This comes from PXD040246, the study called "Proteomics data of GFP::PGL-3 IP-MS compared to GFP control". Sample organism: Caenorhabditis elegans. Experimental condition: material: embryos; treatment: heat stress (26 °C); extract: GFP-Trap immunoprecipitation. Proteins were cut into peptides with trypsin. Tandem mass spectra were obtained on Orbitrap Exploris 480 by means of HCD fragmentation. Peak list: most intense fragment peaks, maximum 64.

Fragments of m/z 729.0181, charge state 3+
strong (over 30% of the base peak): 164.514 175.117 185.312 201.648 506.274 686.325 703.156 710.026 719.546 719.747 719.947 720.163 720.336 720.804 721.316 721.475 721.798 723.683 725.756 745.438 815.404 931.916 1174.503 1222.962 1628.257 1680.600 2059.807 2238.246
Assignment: RPIQIHHEDEDYNYSIR - 90%
Modifications: none | Formula: C95H141N29O31 | Precursor mass error: -1.1 ppm | Cleavages seen: 4 of 16 | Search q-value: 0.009 | Observed mass: 2184.032 Da | Residues whose order the peaks leave open: R1-H6, H7-E8, D9-D11, Y12-I16
Fragment assignments: 175.117 y1, 506.274 b8++, 720.804 y11++, 745.438 b6, 815.404 y6, 1174.503 y9